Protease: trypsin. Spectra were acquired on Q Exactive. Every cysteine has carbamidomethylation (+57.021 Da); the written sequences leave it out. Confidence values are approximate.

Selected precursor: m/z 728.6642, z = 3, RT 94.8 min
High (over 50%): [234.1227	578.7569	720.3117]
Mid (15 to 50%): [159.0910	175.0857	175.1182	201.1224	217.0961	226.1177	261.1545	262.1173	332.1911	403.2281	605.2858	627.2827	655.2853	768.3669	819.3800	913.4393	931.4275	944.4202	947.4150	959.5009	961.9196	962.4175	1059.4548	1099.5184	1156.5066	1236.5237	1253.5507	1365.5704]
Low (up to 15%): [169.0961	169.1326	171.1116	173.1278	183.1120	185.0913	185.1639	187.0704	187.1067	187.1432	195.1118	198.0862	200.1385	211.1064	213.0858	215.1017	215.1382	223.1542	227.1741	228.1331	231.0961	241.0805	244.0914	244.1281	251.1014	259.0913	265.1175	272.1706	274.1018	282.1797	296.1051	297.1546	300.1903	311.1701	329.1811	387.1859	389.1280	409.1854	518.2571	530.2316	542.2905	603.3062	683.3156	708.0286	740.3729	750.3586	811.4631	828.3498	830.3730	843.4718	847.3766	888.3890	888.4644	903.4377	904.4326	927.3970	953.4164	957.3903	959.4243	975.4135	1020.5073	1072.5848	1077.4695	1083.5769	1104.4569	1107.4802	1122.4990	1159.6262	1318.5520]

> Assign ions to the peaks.
175.12 = y1 | 403.23 = y3 | 603.31 = y5 | 847.38 = y7 | 1059.45 = y9 | 530.23 = y9^2+ | 1156.51 = y10 | 578.76 = y10^2+ | 1253.55 = y11 | 627.28 = y11^2+ | 655.29 = b6 | 768.37 = b7 | 931.43 = b8 | 1236.52 = y11-NH3 | 750.36 = b7-H2O | 740.37 = a7 | 903.44 = a8

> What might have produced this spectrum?
1. HTDLMGLYPPPDEDEAVER, 90%
Probable co-eluting peptide: NFFTRYDYEEVDSDAANK (3+), giving 261.15 = y2 | 262.12 = b2 | 332.19 = y3 | 409.19 = b3 | 518.26 = y5 | 605.29 = y6 | 720.31 = y7 | 819.38 = y8 | 944.42 = b7 | 1077.47 = y10 | 1107.48 = b8 | 1365.57 = b10